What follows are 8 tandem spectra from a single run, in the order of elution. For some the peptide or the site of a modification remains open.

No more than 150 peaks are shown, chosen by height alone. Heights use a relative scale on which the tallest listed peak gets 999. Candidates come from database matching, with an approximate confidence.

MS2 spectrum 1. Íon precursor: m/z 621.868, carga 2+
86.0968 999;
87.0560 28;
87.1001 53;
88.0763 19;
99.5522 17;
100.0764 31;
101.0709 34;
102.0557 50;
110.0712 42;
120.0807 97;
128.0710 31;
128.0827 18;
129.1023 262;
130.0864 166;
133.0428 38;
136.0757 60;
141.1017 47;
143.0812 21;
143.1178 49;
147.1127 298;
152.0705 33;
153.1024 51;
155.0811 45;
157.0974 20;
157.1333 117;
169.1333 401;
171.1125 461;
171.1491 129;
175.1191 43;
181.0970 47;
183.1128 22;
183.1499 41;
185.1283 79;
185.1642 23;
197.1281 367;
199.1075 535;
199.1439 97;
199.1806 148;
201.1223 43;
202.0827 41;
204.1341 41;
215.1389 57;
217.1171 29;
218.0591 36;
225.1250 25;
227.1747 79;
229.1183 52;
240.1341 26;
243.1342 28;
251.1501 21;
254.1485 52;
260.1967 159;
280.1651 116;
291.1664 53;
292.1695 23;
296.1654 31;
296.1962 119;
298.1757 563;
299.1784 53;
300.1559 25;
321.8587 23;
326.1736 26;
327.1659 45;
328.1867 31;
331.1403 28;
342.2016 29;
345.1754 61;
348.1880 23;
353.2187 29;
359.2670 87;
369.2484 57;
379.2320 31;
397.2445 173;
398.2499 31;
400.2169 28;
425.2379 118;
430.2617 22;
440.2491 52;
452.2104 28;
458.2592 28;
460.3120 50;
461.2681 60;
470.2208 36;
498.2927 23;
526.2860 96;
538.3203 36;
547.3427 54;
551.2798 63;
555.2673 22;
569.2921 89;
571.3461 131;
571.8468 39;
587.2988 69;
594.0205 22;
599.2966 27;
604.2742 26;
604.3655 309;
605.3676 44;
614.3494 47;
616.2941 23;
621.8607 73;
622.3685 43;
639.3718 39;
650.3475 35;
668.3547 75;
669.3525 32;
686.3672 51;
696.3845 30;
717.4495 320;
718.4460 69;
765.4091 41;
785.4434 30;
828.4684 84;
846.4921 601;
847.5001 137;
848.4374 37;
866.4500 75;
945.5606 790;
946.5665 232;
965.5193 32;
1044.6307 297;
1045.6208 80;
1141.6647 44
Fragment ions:
86.10	immonium L/I
87.10	immonium L/I iso1
102.06	immonium E
129.10	y1-H2O
130.09	y1-NH3
147.11	y1
169.13	int PV-CO
171.11	a2
171.15	int VV-CO
181.10	b2-H2O
183.11	int TV-H2O
197.13	int PV
199.11	b2
199.14	int VV
201.12	int TV
215.14	int EL-CO
225.13	int EL-H2O
229.12	int VE
243.13	int EL
260.20	y2
280.17	b3-H2O
296.20	int PVV
298.18	b3
299.18	b3 iso1
300.16	int ELG
328.19	int VVE
342.20	int VEL
345.18	int GSTV
359.27	y3
369.25	a4
379.23	b4-H2O
397.24	b4
398.25	b4 iso1
425.24	int PVVE
460.31	y4
498.29	a5
526.29	b5
538.32	int PVVEL
547.34	y5
571.35	y11^2+
571.85	y11^2+ iso1
604.37	y6
605.37	y6 iso1
639.37	b6
717.45	y7
765.41	b8-H2O
846.49	y8
847.50	y8 iso1
945.56	y9
946.57	y9 iso1
1044.63	y10
Suggested sequence: TPVVELGSTVIK
Certainty: high

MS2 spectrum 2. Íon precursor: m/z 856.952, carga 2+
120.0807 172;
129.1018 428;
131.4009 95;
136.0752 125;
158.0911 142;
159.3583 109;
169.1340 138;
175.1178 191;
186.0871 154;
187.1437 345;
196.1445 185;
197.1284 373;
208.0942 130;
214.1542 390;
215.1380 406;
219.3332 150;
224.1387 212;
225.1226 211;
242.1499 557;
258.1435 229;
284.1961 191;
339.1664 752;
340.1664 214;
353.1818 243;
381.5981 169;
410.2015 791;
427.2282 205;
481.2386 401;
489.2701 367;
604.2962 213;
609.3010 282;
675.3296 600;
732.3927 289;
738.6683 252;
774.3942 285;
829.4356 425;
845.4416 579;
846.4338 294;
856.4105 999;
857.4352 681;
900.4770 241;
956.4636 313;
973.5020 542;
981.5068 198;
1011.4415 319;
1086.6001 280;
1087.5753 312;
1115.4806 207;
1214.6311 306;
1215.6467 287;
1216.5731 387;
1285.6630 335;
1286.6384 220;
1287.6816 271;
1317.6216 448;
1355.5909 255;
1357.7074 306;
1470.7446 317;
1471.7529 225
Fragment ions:
129.10	y1-H2O
158.09	int NA-CO
186.09	int NA
214.15	a2
224.14	b2-H2O
225.12	b2-NH3
242.15	b2
258.14	y2-H2O
339.17	b3-NH3
340.17	b3-NH3 iso1
410.20	b4-NH3
427.23	b4
481.24	b5-NH3
489.27	y4
604.30	y5
609.30	b6-NH3
675.33	y6
774.39	y7
845.44	y8
956.46	y9-NH3
973.50	y9
1086.60	y10
1214.63	y11
1285.66	y12
1470.74	y14
1471.75	y14 iso1
Suggested sequence: QLNAAQIQAVADNVEK with an M+1 precursor
Certainty: high

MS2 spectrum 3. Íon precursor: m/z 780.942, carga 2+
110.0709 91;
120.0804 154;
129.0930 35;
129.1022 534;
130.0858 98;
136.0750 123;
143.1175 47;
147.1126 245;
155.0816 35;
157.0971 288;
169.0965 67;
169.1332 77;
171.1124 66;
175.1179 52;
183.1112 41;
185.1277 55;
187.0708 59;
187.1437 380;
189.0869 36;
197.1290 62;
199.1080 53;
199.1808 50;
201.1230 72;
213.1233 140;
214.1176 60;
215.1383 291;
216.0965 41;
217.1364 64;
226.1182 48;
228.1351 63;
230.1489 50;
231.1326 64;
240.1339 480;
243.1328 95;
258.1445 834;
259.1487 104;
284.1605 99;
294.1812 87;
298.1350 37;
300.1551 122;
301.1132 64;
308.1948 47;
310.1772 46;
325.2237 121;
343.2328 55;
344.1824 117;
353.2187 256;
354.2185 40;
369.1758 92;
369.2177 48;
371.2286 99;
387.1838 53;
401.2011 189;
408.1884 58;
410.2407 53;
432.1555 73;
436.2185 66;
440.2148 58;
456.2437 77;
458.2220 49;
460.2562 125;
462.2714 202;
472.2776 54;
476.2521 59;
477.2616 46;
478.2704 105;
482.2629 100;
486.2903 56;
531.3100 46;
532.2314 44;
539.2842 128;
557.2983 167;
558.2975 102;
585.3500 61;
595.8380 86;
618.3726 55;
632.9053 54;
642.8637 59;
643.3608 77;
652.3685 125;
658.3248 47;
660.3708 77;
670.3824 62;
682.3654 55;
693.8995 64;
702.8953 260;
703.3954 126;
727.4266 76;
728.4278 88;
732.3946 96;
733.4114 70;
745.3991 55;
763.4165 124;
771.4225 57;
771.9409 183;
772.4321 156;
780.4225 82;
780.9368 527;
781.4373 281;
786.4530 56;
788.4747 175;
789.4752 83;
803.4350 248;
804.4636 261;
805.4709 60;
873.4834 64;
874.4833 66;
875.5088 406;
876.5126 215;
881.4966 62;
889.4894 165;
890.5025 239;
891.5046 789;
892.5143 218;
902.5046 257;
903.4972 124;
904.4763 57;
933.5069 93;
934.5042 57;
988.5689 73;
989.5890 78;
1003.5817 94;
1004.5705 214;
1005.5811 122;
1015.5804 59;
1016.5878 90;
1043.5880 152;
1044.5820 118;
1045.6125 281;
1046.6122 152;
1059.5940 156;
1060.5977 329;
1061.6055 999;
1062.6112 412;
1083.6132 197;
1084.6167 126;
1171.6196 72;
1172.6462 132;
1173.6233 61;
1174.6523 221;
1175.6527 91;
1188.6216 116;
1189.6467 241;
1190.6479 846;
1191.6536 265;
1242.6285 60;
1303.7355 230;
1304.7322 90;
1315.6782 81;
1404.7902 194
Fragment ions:
120.08	immonium F
129.10	a2
130.09	y1-NH3
143.12	int GI-CO
147.11	y1
157.10	b2
171.11	int GI
183.11	int VT-H2O
187.07	int EG
187.14	int TL-CO
197.13	int TL-H2O
201.12	int VT
215.14	int TL
230.15	a3
240.13	b3-H2O
243.13	int LE
258.14	b3
259.15	b3 iso1
294.18	y2
300.16	int LEG
343.23	a4
344.18	int TLE
353.22	b4-H2O
354.22	b4-H2O iso1
371.23	b4
387.18	int EGIS
401.20	int TLEG
460.26	y4-H2O
478.27	y4
482.26	b5-H2O
531.31	y10^2+
539.28	b6-H2O
557.30	b6
558.30	b6 iso1
595.84	y11^2+
643.36	y12-H2O^2+
652.37	y12^2+
670.38	b7
693.90	y13-H2O^2+
702.90	y13^2+
703.40	y13^2+ iso1
771.94	parent-H2O^2+
772.43	parent-NH3^2+
780.94	parent^2+
781.44	parent^2+ iso1
804.46	y7
805.47	y7 iso1
873.48	y8-H2O
874.48	y8-NH3
891.50	y8
892.51	y8 iso1
1004.57	y9
1005.58	y9 iso1
1043.59	y10-H2O
1044.58	y10-H2O iso1
1061.61	y10
1062.61	y10 iso1
1083.61	b11
1084.62	b11 iso1
1172.65	y11-H2O
1173.62	y11-NH3
1190.65	y11
1191.65	y11 iso1
1303.74	y12
1304.73	y12 iso1
1404.79	y13
Suggested sequence: GVTLEGISGLRP(ox)AFK
Certainty: medium

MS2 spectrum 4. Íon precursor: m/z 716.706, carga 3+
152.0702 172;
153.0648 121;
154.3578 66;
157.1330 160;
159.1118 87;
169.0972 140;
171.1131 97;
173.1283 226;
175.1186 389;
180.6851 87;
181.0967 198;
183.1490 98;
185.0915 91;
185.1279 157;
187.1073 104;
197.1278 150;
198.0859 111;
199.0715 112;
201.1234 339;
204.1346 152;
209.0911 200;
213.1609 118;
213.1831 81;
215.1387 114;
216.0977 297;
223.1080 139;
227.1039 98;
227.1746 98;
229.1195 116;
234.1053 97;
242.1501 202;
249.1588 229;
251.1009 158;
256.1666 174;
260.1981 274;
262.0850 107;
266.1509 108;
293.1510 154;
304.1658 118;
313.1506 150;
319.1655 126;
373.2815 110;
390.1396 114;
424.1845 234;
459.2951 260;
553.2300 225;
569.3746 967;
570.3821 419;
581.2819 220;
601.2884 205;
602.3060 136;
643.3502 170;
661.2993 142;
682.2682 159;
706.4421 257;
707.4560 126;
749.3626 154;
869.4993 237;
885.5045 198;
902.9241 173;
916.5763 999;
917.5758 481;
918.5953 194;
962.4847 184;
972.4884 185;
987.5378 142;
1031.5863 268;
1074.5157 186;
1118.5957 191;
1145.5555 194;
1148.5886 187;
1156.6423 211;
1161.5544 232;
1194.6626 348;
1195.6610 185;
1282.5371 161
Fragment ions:
175.12	y1
198.09	b2-CH4SO
262.09	b2
390.14	b3
569.37	y5
570.38	y5 iso1
706.44	y6
916.58	y8
917.58	y8 iso1
1031.59	y9
1194.66	y10
1195.66	y10 iso1
Suggested sequence: M(ox)NQTVSYLYDPLHPAILR with an M+1 precursor
Certainty: fairly high

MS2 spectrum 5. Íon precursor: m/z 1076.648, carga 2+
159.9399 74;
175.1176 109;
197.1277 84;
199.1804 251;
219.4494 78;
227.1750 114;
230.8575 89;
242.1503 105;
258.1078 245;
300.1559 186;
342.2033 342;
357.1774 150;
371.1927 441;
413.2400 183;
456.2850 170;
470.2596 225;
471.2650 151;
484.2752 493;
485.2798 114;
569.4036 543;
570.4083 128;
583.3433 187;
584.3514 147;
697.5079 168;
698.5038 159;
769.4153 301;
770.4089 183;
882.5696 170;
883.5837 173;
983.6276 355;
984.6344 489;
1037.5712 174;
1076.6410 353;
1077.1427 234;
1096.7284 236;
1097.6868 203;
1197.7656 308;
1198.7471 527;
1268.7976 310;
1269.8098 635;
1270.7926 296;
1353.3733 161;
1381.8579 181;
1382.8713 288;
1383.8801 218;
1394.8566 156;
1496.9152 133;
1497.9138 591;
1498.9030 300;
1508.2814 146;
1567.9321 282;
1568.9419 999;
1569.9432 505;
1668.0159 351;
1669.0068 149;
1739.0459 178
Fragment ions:
199.18	a2
227.18	b2
242.15	int AAV
258.11	int DAA
300.16	int LDA
342.20	b3
357.18	int DAAV
371.19	int LDAA
413.24	b4
456.29	a5
484.28	b5
485.28	b5 iso1
569.40	y5
570.41	y5 iso1
583.34	b6
584.35	b6 iso1
697.51	y6
769.42	b8
882.57	y8
983.63	y9
984.63	y9 iso1
1096.73	y10
1197.77	y11
1268.80	y12
1269.81	y12 iso1
1381.86	y13
1382.87	y13 iso1
1383.88	y13 iso2
1496.92	y14
1497.91	y14 iso1
1567.93	y15
1568.94	y15 iso1
1569.94	y15 iso2
Suggested sequence: LLDAAVADLATITGQKPIVLK with an M+2 precursor
Certainty: high

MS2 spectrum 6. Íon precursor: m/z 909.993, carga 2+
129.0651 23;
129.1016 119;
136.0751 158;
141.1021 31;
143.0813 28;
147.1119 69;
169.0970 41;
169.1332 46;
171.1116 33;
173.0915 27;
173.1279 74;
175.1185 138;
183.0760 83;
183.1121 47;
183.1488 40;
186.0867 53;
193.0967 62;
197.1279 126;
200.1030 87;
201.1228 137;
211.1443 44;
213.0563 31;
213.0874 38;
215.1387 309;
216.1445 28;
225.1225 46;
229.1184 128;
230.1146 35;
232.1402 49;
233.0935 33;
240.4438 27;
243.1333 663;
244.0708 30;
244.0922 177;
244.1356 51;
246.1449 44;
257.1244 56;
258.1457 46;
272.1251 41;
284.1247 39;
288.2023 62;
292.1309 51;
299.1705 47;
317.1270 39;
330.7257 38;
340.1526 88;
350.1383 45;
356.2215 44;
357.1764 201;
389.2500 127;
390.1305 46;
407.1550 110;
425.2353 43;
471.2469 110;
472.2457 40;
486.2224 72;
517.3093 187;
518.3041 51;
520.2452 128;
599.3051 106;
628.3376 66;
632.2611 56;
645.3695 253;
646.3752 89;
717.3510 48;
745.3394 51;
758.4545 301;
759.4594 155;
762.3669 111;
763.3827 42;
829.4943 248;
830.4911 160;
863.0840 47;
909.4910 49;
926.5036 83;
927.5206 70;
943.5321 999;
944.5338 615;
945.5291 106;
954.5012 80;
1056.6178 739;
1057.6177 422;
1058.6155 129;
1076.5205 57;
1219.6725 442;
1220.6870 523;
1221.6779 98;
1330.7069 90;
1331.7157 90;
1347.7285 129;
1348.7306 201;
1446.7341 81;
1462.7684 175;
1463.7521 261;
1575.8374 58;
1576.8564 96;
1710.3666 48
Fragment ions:
136.08	immonium Y
175.12	y1
186.09	int NA
201.12	int LD-CO
215.14	a2
216.14	a2 iso1
225.12	b2-H2O
229.12	int LD
230.11	int QT
243.13	b2
244.09	int DQ
244.14	b2 iso1
257.12	int QQ
288.20	y2
292.13	int QY
299.17	int INA
356.22	b3
357.18	int LDQ
389.25	y3
407.16	int DQY
471.25	b4
472.25	b4 iso1
486.22	int ELDQ
517.31	y4
599.31	b5
628.34	y5-NH3
645.37	y5
646.38	y5 iso1
745.34	b6-NH3
758.45	y6
759.46	y6 iso1
762.37	b6
829.49	y7
830.49	y7 iso1
909.49	parent^2+
926.50	y8-NH3
943.53	y8
944.53	y8 iso1
945.53	y8 iso2
1056.62	y9
1057.62	y9 iso1
1058.62	y9 iso2
1219.67	y10
1330.71	y11-NH3
1331.72	y11-NH3 iso1
1347.73	y11
1348.73	y11 iso1
1462.77	y12
1575.84	y13
Suggested sequence: LELDQYINALQQTLR with an M+1 precursor
Certainty: high

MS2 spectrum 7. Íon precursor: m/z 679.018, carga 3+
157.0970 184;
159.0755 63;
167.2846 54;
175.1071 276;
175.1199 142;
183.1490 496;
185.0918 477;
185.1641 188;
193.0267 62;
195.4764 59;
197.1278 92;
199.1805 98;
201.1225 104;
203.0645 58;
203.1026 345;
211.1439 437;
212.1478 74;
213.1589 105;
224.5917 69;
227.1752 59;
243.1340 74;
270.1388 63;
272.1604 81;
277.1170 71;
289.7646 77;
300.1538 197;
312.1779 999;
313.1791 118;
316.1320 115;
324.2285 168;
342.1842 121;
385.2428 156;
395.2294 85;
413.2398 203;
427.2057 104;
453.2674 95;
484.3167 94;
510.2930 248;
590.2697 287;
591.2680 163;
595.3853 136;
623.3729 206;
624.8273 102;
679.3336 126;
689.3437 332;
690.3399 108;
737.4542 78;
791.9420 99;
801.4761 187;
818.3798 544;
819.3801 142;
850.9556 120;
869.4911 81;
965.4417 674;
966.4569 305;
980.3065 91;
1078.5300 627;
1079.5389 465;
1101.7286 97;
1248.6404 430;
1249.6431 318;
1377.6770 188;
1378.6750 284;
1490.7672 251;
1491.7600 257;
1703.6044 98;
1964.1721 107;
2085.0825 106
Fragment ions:
175.11	a2
175.12	y1
183.15	int PI-CO
185.09	b2-H2O
199.18	int IL-CO
203.10	b2
211.14	int PI
212.15	int PI iso1
227.18	int IL
243.13	int LE
277.12	int FE
300.15	int LEG
312.18	y2
313.18	y2 iso1
316.13	b3-H2O
324.23	int PIL
342.18	int MPI
413.24	int ILEG
427.21	y3
510.29	int PILEG
590.27	y4
591.27	y4 iso1
623.37	int PILEGI
624.83	y10^2+
689.34	y5
818.38	y6
819.38	y6 iso1
850.96	y14^2+
965.44	y7
1078.53	y8
1079.54	y8 iso1
1248.64	y10
1249.64	y10 iso1
1377.68	y11
1378.68	y11 iso1
1490.77	y12
1491.76	y12 iso1
Suggested sequence: TTMPILEGILFEVYDHR with an M+1 precursor
Certainty: high

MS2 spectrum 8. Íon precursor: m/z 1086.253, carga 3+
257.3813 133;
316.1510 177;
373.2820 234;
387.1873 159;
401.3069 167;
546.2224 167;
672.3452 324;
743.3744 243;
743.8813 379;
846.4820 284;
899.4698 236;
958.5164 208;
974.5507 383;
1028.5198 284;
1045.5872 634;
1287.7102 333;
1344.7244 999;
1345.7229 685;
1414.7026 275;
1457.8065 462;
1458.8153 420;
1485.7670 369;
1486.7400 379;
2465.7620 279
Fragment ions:
316.15	int TVD
373.28	y3
387.19	int ATVD
672.35	b15^2+
743.37	b17^2+
743.88	b17^2+ iso1
846.48	y8
899.47	b20^2+
974.55	y9
1028.52	b12
1045.59	y10
1287.71	y12
1344.72	y13
1345.72	y13 iso1
1414.70	b16
1457.81	y14
1458.82	y14 iso1
1485.77	b17
Suggested sequence: GAAPNHPAVAAATVDAAAQILGEIAQTGDTVLIK with an M+2 precursor
Certainty: fairly high

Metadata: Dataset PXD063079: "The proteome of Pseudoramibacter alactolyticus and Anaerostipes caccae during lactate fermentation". The study covers Anaerostipes caccae and Pseudoramibacter alactolyticus. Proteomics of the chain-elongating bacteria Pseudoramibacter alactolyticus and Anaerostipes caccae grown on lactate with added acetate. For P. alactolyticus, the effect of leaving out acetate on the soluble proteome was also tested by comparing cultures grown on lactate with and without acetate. Recorded for this sample: material: cells; time: mid-exponential phase. Proteins were digested with trypsin. The peptide ions were fragmented by HCD; the mass spectrometer was Q Exactive.